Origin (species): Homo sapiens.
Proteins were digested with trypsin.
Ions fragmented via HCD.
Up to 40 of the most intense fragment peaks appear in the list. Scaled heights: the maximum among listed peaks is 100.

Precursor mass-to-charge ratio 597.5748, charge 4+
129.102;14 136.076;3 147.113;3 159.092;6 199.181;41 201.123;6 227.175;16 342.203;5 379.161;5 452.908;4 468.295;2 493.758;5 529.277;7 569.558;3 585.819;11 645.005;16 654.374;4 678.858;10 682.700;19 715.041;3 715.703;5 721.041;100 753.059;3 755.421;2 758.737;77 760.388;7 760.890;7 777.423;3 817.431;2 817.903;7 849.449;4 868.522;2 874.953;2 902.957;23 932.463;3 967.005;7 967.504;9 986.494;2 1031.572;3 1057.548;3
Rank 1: ILDIKGIDYWLAHKALC[Carbamidomethyl]TEK (prob. 0.99)
Theoretical neutral mass: 2386.2719 Da | Error: -0.8 ppm | Organism: Homo sapiens | Measured neutral mass: 2386.270 Da
What each peak is: 129.102 [y_1-18], 136.076 [imm Y], 147.113 [y_1], 159.092 [imm W], 199.181 [a_2], 227.175 [b_2], 342.203 [b_3], 452.908 [y_11^3+], 493.758 [y_8^2+], 529.277 [y_9^2+], 585.819 [y_10^2+], 645.005 [y_16^3+], 678.858 [y_11^2+], 682.700 [y_17^3+], 721.041 [y_18^3+], 758.737 [y_19^3+], 760.388 [y_12^2+], 760.890 [y_12^2+ 13C], 817.903 [y_13^2+], 849.449 [y_7], 868.522 [b_8], 902.957 [y_15^2+], 967.005 [y_16^2+], 967.504 [y_16^2+ 13C], 1031.572 [b_9], 1057.548 [y_9]